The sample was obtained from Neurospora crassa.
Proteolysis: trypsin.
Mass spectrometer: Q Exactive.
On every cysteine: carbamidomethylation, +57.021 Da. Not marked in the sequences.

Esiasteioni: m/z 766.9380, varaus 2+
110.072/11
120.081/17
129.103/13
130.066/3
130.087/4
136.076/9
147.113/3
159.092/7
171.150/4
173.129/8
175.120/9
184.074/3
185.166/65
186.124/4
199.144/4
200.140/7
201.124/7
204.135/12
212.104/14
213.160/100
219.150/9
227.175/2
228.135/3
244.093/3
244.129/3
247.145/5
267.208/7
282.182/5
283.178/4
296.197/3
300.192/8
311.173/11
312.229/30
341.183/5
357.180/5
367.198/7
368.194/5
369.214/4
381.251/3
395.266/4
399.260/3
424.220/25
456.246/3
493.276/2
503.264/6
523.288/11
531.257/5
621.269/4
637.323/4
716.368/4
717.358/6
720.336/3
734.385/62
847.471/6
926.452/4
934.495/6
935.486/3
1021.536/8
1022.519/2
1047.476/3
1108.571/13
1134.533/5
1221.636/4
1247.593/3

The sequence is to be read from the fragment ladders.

With m/z 766.9380 and charge 2+, the precursor has a neutral mass of 1531.861 Da.

y series read C-terminus first; origin at water plus a proton (19.018):
y1 147.113: +128.095 = K
y2 204.135: +57.022 = G
y3 367.198: +163.063 = Y
y4 424.220: +57.022 = G
y5 523.288: +99.068 = V
y7 734.385: +211.097 = a mass that would fit N + P
y8 847.471: +113.086 = L/I
y9 934.495: +87.024 = S
y10 1021.536: +87.041 = S
y11 1108.571: +87.035 = S
End of the y ladder to MH+: 424.30 = a gap, not read here

b-ion ladder, read starting at the N-terminus, from a single proton (1.007):
b2 213.160: +212.153 = a mass that would fit L/I + V
b3 312.229: +99.069 = V

Joining the ladders at b 312.229 and y 1108.571: 113.08 = L/I

Sequence with mass gaps: <gap 212.153>VLSSSL<gap 211.097>VGYGK. L stands for leucine or isoleucine, which have the same mass.

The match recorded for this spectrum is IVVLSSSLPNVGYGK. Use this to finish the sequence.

212.153: IV, 212.152 by calculation
211.097: PN, 211.096 by calculation
Calculated mass 1531.861 Da; observed 1531.861 Da.

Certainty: secure
Explained peaks: 213.160 -> b2; 185.166 -> a2; 734.385 -> y7; 312.229 -> b3; 424.220 -> y4; 212.104 -> internal PN; 1108.571 -> y11; 129.103 -> y1-H2O; 204.135 -> y2; 311.173 -> internal PNV; 523.288 -> y5; 136.076 -> Imm-Y; 173.129 -> internal LS-CO; 1021.536 -> y10; 300.192 -> internal VLS; 201.124 -> internal LS; 367.198 -> y3; 717.358 -> y7-NH3; 847.471 -> y8; 934.495 -> y9; 368.194 -> internal PNVG; 282.182 -> internal VLS-H2O; 531.257 -> internal PNVGY; 199.144 -> internal VV; 130.087 -> y1-NH3; 171.150 -> internal VV-CO; 186.124 -> y2-H2O; 147.113 -> y1; 399.260 -> internal VVLS